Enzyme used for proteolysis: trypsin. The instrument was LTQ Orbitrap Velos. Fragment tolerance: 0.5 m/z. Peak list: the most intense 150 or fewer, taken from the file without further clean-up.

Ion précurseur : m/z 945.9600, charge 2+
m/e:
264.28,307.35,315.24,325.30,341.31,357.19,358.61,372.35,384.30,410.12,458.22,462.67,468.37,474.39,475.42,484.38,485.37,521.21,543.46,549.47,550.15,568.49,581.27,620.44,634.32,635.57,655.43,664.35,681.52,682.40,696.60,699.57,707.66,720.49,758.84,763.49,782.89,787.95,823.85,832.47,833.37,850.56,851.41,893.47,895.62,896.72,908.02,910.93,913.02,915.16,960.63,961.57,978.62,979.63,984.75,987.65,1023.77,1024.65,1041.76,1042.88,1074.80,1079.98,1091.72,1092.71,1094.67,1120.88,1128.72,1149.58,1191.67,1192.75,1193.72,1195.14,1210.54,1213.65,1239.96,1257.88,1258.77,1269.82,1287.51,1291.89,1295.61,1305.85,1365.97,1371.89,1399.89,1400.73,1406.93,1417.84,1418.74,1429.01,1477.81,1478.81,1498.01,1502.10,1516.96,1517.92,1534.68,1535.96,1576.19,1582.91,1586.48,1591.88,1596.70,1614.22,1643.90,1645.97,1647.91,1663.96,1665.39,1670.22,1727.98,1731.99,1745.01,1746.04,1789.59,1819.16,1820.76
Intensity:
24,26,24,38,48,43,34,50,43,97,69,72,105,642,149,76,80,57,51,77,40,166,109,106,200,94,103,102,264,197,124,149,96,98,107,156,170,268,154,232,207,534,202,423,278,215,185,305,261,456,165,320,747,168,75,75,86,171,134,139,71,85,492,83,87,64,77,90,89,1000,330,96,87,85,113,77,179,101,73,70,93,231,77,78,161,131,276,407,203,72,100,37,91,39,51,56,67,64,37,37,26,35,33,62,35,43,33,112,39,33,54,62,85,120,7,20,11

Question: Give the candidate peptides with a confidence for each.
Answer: NIEGATLTLQSEC[Carbamidomethyl]PETK
Confidence: confident

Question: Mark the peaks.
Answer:
1192.75 → y10
978.62 → y8
474.39 → y4
850.56 → y7
1091.72 → y9
1417.84 → b13
1193.72 → y10 M+1
961.57 → y8-NH3
895.62 → b9-H2O
1406.93 → y12
681.52 → b7-H2O
832.47 → y7-H2O or y15²⁺
1305.85 → y11
1418.74 → b13 M+1
851.41 → y7 M+1
1024.65 → b10-NH3
979.63 → y8 M+1
568.49 → b6-H2O
960.63 → y8-H2O
1399.89 → b13-H2O
763.49 → y6
475.42 → y4 M+1
699.57 → b7
1041.76 → b10
1400.73 → b13-H2O M+1
1663.96 → y15
468.37 → b5-NH3
1477.81 → y13
1023.77 → b10-H2O
1745.01 → b16
1092.71 → y9 M+1
485.37 → b5
1257.88 → b12
1128.72 → b11
1517.92 → y14-NH3
1727.98 → b16-NH3
1516.96 → y14-H2O
1645.97 → y15-H2O
1478.81 → y13 M+1
1643.90 → b15

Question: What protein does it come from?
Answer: Metal regulatory transcription factor 1 (MTF1, Q14872), residues 117 to 133.